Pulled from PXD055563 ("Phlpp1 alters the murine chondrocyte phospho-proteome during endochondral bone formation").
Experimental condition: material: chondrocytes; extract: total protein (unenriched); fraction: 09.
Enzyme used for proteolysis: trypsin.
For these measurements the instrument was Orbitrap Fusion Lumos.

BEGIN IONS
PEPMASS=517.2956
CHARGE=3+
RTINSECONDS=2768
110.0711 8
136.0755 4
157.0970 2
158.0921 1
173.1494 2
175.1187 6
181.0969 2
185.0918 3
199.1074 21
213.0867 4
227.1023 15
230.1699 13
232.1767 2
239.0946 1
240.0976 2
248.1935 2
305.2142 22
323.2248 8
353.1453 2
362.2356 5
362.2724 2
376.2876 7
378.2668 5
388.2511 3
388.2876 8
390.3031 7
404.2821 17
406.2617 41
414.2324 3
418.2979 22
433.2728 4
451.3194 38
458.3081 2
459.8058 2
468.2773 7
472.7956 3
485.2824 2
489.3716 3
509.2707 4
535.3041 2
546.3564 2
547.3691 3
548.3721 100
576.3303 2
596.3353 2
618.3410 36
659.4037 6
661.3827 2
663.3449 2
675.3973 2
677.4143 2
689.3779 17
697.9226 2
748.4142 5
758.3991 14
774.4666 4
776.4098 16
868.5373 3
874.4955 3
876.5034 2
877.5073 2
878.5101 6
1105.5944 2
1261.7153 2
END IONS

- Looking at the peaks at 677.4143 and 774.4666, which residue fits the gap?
  The difference is 97.0523, which corresponds to proline (P), residue mass 97.0528.

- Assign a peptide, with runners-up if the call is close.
  [TMTpro]-TPDASPEPK[TMTpro] (prob. 0.99)

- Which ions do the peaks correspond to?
  157.0970 [int(SP-28)], 185.0918 [int(SP)], 199.1074 [int(PE-28)], 213.0867 [int(PD)], 227.1023 [int(PE)], 305.2142 [cleaved tag], 378.2668 [a(1)], 406.2617 [b(1)], 451.3194 [y(1)], 548.3721 [y(2)], 618.3410 [b(3)], 659.4037 [y(3)-18], 661.3827 [a(4)], 677.4143 [y(3)], 689.3779 [b(4)], 748.4142 [a(5)], 758.3991 [b(5)-18], 774.4666 [y(4)], 776.4098 [b(5)]

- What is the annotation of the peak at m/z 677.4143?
  What appears at m/z 677.4143 is y(3), namely the last 3 residues (EPK), charge 1+.

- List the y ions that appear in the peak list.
  y1, y2, y3 and y4.

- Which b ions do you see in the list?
  b1, b3, b4 and b5.

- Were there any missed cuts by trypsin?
  None present.